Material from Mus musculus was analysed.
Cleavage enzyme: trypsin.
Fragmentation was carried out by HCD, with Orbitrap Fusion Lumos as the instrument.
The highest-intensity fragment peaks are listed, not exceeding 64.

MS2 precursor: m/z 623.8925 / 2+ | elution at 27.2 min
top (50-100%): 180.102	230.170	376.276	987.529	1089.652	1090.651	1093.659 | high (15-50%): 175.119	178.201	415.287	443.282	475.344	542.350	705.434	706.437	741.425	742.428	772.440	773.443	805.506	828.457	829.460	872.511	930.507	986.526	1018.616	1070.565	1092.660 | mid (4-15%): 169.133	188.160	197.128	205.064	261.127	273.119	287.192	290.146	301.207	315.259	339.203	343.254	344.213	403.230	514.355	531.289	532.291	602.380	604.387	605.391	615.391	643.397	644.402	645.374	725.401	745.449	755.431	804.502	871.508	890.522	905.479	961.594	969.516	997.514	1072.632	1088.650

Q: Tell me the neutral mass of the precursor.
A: 1245.770 Da; that is (m/z − 1.00728) times 2.

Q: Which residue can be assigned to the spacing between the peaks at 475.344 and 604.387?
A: The gap is 129.043, which matches glutamate (E), residue mass 129.043.

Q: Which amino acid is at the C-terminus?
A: Residue: lysine (K).

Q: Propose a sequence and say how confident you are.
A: [+229.1629]-GGVVTEVK[+229.1629] [almost certain]

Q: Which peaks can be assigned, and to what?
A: [(376.28, "y1"), (475.34, "y2"), (604.39, "y3"), (705.43, "y4"), (804.50, "y5"), (287.19, "b1"), (344.21, "b2"), (443.28, "b3"), (542.35, "b4"), (643.40, "b5"), (772.44, "b6"), (871.51, "b7"), (415.29, "a3"), (514.36, "a4"), (230.17, "intact tag")]

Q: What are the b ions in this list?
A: b1, b2, b3, b4, b5, b6 and b7.